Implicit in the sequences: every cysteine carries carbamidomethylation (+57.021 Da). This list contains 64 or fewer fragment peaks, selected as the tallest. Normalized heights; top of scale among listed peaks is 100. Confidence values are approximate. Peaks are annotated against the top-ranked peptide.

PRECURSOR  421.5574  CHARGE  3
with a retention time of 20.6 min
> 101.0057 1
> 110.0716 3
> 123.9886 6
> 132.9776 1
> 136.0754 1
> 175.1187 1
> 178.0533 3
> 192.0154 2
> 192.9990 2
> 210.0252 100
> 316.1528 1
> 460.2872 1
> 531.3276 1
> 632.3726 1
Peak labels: y1 at 175.1187, y4 at 460.2872, y5 at 531.3276, y6 at 632.3726, b5++ at 316.1528, immonium H at 110.0716
Likeliest peptide: HLDHQTAALTR
Match confidence: 0.90
Could also be: none in contention
Modified residues: none; Chemical formula: C53H87N19O17; Error: -1.9 ppm; Backbone bonds with an ion: 4 of 10; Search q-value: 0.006; From protein: Fractalkine (Cx3cl1, O55145); Location: 88-98; Observed mass: 1261.650 Da; Stretches of unproven order: H1-Q5, A8-T10

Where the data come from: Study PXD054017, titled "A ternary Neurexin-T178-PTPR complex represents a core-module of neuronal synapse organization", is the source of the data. Organisms in this study: Mus musculus and Rattus norvegicus. Conditions of this sample: genotype: T178B knockdown (shRNA); treatment: affinity purification with anti-PTPRS; method: Q Exactive HF-X, HCD top25. Digest: trypsin.